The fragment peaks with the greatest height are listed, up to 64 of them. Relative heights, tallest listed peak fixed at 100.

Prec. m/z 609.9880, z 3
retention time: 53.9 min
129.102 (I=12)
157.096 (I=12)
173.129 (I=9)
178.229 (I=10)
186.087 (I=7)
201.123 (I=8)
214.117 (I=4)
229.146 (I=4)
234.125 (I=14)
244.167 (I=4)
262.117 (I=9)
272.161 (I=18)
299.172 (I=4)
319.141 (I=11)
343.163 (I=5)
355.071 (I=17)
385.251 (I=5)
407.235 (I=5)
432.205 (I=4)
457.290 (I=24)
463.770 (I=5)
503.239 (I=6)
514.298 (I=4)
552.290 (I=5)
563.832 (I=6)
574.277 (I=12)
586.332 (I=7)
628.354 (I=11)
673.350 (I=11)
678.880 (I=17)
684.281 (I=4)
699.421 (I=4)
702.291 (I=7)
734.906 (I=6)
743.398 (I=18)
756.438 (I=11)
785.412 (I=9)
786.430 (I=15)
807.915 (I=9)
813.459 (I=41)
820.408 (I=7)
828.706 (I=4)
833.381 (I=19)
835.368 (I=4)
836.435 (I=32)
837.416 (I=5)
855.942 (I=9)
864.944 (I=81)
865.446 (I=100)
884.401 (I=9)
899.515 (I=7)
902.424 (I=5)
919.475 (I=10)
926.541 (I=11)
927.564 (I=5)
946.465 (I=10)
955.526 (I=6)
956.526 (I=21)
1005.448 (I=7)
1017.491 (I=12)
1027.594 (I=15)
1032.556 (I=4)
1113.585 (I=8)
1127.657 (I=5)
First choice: VGGEETEVTIGGLEPGRK
Assignment confidence: 99%
Theoretical neutral mass: 1826.9374 Da; Mass error: +2.6 ppm; Explained intensity: 64%; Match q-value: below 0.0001; Residues whose order the peaks leave open: P15-K18
Fragment annotation: 865.446 [y17++ isotope]; 864.944 [y17++]; 813.459 [y8]; 836.435 [y16++]; 457.290 [y4]; 743.398 [y14++]; 272.161 [int. TIG]; 678.880 [y13++]; 1027.594 [y10]; 157.096 [b2]; 129.102 [a2]; 756.438 [y7]; 926.541 [y9]; 628.354 [y12++]; 173.129 [int. VT-CO]; 855.942 [y17-H2O++]; 807.915 [y15++]; 884.401 [b9-H2O]; 201.123 [int. VT]; 702.291 [b7]; 586.332 [y5]; 563.832 [y11++]; 463.770 [y9++]; 343.163 [b4]; 407.235 [y8++]; 902.424 [b9]; 699.421 [y6]; 229.146 [y4++]; 684.281 [b7-H2O]; 514.298 [y10++]; 214.117 [b3]

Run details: For digestion, trypsin was used. Spectra were recorded on Orbitrap Fusion Lumos using HCD fragmentation.